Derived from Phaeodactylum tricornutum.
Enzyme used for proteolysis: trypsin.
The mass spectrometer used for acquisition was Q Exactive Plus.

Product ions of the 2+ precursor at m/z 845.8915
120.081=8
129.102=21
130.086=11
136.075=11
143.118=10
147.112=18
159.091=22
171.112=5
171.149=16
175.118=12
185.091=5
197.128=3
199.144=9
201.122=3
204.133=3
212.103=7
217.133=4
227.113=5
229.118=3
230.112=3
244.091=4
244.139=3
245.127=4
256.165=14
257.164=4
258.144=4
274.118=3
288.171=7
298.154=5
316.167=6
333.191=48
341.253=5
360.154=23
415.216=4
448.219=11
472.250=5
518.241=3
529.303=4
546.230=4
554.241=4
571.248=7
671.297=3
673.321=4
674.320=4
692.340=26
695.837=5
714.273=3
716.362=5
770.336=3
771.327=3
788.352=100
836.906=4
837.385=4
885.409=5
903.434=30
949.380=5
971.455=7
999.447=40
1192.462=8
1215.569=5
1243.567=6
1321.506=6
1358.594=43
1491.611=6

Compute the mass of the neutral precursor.
Taking the proton mass 1.00728 off the m/z and then multiplying by 2 gives 1689.768 Da.

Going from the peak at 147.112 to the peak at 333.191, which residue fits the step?
The interval measures 186.079 and matches tryptophan (W), residue mass 186.079.

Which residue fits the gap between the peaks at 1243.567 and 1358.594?
Measured gap 115.027 versus residue mass 115.027: a match to aspartate (D).

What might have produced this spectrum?
SRVESNDPNPFDWK (99%)

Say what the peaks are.
imm(F) 120.081
y1-H2O 129.102
y1-NH3 130.086
y1 147.112
imm(W) 159.091
int. VE-CO 201.122
int. PN 212.103
int. PF-CO 217.133
b2-NH3 227.113
int. VE 229.118
b2 244.139
int. PF 245.127
y2-NH3 316.167
y2 333.191
int. PFD 360.154
y3 448.219
b4 472.250
int. PFDW 546.230
int. PNPFD 571.248
b6 673.321
y5 692.340
b7-H2O 770.336
b7-NH3 771.327
b7 788.352
parent-NH3^2 837.385
b8 885.409
y7 903.434
a9 971.455
b9 999.447
a11 1215.569
b11 1243.567
b12 1358.594

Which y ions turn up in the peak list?
y1, y2, y3, y5 and y7.

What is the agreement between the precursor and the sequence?
The computed m/z is 845.8946; the error is therefore -3.7 ppm.